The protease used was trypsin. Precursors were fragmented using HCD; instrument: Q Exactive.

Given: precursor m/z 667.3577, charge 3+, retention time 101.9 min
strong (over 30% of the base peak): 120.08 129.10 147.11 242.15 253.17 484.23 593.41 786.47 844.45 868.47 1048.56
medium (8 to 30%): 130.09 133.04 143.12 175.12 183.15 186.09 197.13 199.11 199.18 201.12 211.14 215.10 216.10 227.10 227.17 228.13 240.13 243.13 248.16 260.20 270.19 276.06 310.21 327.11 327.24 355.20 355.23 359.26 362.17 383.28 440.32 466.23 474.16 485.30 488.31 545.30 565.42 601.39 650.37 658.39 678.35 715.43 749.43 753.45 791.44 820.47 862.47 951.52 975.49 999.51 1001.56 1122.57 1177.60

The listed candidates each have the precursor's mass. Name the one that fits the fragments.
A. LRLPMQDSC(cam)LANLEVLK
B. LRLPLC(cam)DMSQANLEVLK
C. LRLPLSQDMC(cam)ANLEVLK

Which one? B, LRLPLC(cam)DMSQANLEVLK. Matched b and y ions stand at 9 for A, 14 for B and 10 for C.

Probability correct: 99%
Fragment annotation: 129.10 y(1)-H2O | 130.09 y(1)-NH3 | 133.04 imm C(cam) | 147.11 y(1) | 253.17 b(2)-NH3 | 260.20 y(2) | 270.19 b(2) | 359.26 y(3) | 383.28 b(3) | 488.31 y(4) | 565.42 a(5) | 593.41 b(5) | 601.39 y(5) | 715.43 y(6) | 753.45 b(6) | 786.47 y(7) | 868.47 b(7) | 999.51 b(8) | 1001.56 y(9)